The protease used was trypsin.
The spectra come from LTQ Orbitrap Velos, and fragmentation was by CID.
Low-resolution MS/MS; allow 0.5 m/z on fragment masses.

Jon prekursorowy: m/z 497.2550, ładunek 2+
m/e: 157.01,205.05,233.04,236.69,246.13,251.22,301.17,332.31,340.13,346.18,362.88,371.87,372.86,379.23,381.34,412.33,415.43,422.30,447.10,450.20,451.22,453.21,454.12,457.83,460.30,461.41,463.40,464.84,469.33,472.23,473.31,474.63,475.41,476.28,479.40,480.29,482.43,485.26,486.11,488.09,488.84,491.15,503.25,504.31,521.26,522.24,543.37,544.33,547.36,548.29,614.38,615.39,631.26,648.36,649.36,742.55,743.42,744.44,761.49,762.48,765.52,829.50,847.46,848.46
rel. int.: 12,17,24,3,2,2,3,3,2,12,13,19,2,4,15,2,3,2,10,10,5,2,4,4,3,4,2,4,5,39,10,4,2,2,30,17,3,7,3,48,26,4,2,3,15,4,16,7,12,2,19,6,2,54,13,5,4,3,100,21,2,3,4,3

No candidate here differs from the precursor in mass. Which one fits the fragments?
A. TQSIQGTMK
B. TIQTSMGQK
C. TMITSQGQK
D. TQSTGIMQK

C: TMITSQGQK. In terms of matched b and y ions, the counts are 4 for A, 4 for B, 10 for C and 3 for D.

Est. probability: 99%
Peak annotations: 205.05 a2; 233.04 b2; 332.31 y3; 346.18 b3; 381.34 y7²⁺; 447.10 b4; 460.30 y4; 488.09 precursor-H2O²⁺; 547.36 y5; 548.29 y5 iso1; 631.26 y6-NH3; 648.36 y6; 649.36 y6 iso1; 761.49 y7; 762.48 y7 iso1; 829.50 b8-H2O; 847.46 b8